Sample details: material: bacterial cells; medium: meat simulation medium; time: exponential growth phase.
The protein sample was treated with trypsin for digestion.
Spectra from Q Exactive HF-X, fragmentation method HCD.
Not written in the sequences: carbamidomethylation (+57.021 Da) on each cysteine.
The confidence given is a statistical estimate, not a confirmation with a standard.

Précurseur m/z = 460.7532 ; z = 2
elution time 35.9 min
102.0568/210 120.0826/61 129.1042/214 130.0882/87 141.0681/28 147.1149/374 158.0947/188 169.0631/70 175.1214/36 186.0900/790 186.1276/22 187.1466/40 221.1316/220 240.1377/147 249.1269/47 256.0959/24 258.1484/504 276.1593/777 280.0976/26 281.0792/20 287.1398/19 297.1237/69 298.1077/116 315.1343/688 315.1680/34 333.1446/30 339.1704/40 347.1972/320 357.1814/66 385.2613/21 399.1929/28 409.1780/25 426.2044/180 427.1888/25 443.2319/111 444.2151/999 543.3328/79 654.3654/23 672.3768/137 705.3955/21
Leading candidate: TFEGTPIR (confidence 0.70)
Fragment annotation: immonium E at 102.0568, immonium F at 120.0826, y1-NH3 at 158.0947, y1 at 175.1214, a2 at 221.1316, b2 at 249.1269, y3 at 385.2613, y5 at 543.3328, y6-H2O at 654.3654, y6 at 672.3768